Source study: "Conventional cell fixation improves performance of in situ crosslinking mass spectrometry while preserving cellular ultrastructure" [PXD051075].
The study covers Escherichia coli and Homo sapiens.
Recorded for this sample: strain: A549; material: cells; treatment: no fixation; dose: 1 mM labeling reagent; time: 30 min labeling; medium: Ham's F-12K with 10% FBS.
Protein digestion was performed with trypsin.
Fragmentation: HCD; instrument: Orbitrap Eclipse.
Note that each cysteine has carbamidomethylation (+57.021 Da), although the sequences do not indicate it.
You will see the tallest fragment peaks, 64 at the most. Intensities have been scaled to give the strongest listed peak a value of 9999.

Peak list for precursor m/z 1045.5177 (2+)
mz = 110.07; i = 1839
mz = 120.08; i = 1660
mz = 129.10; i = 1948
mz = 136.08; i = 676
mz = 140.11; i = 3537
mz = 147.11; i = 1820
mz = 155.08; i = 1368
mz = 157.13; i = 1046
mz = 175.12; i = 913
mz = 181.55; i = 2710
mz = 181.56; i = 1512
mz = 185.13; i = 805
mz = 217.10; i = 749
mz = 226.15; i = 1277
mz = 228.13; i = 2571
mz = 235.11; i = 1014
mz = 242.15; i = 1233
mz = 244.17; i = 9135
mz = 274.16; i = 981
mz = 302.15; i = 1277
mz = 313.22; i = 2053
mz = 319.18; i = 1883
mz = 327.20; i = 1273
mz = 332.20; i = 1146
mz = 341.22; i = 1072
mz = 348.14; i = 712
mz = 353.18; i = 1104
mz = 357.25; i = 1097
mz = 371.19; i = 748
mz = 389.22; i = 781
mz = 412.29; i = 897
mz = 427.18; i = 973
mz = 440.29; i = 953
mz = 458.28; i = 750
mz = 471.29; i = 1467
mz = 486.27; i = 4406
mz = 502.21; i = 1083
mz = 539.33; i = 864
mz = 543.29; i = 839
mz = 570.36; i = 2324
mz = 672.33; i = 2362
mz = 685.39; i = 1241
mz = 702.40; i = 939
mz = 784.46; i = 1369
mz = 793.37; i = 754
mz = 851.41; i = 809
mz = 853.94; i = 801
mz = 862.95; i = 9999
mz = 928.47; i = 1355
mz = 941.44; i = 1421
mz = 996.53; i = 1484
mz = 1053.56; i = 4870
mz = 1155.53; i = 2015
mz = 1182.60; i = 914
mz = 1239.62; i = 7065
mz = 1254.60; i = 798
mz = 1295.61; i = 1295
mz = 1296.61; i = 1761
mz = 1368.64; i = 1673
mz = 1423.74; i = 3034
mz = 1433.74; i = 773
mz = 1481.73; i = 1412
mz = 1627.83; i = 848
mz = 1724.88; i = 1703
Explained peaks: 147.11 is y(1), 244.17 is y(2), 357.25 is y(3), 471.29 is y(4), 570.36 is y(5), 685.39 is y(6), 784.46 is y(7), 996.53 is y(9), 1053.56 is y(10), 1182.60 is y(11), 1239.62 is y(12), 1423.74 is y(13), 1627.83 is y(15), 1724.88 is y(16), 862.95 is y(16)^2, 928.47 is y(17)^2, 235.11 is b(2), 851.41 is b(7), 129.10 is y(1)-H2O, 226.15 is y(2)-H2O, 853.94 is y(16)-H2O^2, 217.10 is b(2)-H2O, 348.14 is b(3)-H2O, 502.21 is b(5)-H2O, 155.08 is int(PG), 228.13 is int(NL), 242.15 is int(K[Propionyl]G), 302.15 is int(PGF), 327.20 is int(VNL), 332.20 is int(FK[Propionyl]), 353.18 is int(K[Propionyl]GE-H2O), 371.19 is int(K[Propionyl]GE), 389.22 is int(GFK[Propionyl]), 427.18 is int(PDVD), 486.27 is int(PGFK[Propionyl]), 543.29 is int(PGFK[Propionyl]G), 672.33 is int(PGFK[Propionyl]GE), 120.08 is imm F
Putative peptide: FSMPGFK[Propionyl]GEGPDVDVNLPK 90%
Formula: C95H144N22O29S | Mass error: +0.9 ppm | Bonds covered: 15 of 18 | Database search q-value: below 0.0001 | Protein's organism: Homo sapiens | Residues whose order the peaks leave open: F1-S2, G5-F6, P11-D12